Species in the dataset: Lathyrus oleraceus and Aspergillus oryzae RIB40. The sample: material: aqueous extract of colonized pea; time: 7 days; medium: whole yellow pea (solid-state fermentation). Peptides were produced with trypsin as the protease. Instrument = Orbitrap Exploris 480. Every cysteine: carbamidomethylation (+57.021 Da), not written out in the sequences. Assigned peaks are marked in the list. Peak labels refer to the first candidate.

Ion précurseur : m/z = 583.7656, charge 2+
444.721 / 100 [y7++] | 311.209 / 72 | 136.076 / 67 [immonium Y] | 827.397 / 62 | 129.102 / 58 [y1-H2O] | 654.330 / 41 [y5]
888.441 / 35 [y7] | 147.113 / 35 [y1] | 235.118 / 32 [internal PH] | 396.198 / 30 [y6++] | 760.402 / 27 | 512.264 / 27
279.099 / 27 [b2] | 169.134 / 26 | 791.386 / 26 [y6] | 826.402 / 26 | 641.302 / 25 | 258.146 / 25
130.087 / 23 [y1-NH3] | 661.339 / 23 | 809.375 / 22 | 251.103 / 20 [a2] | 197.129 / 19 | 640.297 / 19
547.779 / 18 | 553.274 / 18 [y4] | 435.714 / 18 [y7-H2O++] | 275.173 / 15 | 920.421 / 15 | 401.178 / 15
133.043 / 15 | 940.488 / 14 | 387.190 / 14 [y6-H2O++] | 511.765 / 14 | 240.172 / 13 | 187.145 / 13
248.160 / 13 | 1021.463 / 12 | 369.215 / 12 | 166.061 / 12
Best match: YDPHTGWYK (confidence 0.99)
Modifications: none
Chemical formula: C56H71N13O15
Calculated mass: 1165.5193 Da
From protein: Fucose-specific lectin (fleA, Q2UNX8)
Position in protein: 192-200
Neutral mass: 1165.517 Da